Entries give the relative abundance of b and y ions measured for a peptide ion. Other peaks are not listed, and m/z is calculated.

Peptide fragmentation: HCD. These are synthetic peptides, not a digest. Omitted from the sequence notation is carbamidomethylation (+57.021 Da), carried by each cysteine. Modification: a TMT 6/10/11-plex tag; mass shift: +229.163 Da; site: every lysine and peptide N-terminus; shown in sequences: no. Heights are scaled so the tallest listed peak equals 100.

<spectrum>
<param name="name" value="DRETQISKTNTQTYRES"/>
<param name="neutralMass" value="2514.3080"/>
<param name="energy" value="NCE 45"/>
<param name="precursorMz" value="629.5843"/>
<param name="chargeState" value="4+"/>
<m_z>430.23 655.30 544.64 345.20 251.15 772.40 884.41 554.26 578.32 630.34 783.36 1099.50 998.45 621.01 391.19 728.88 731.39 530.29 472.95 486.77 315.67 859.45 106.05 506.63 366.20 828.94 629.33 709.05 1059.56 816.46 972.53 724.38 931.01 654.69 501.30 866.98 708.91 235.09 392.19</m_z>
<I>100 75 72 71 70 61 53 52 52 47 45 41 40 39 31 30 30 28 27 27 26 26 23 23 19 18 17 16 15 13 13 11 11 10 9 9 7 6 6</I>
<ann>"b5^2" "y5" "b10^3" "b1" "b2^2" "y11^2" "y7" "y4" "b11^3" "b3" "y6" "y9" "y8" "b12^3" "y3" "y10^2" "b4" "b7^2" "b8^3" "b6^2" "b3^2" "b5" "y1" "b9^3" "b4^2" "y12^2" "y14^3" "b14^3" "b7" "b10^2" "b6" "y16^3" "b12^2" "b13^3" "b2" "b11^2" "b8^2" "y2" "y6^2"</ann>
</spectrum>

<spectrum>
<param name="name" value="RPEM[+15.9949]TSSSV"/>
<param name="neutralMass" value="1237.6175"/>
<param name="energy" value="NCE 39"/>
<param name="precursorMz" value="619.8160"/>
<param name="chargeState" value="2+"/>
<m_z>205.12 386.27 561.28 118.09 517.76 474.24 292.15 612.37 380.20 430.73 947.48 1034.51 379.18 759.40 1121.55 480.23 483.32</m_z>
<I>100 46 36 33 31 29 11 11 10 9 4 4 3 3 3 2 2</I>
<ann>"y2" "b1" "b8^2" "y1" "b7^2" "b6^2" "y3" "b3" "b4^2" "b5^2" "b6" "b7" "y4" "b4" "b8" "y5" "b2"</ann>
</spectrum>

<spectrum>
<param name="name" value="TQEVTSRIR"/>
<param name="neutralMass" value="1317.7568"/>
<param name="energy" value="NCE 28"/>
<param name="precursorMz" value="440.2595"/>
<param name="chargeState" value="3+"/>
<m_z>366.23 588.32 516.29 175.12 459.28 572.83 632.38 687.39 266.17 288.20 316.70 494.78 331.22 531.34 430.75</m_z>
<I>100 61 30 28 19 19 7 6 5 5 5 5 4 4 2</I>
<ann>"y6^2" "b3" "b7^2" "y1" "b2" "b8^2" "y5" "b4" "y4^2" "y2" "y5^2" "y8^2" "b1" "y4" "y7^2"</ann>
</spectrum>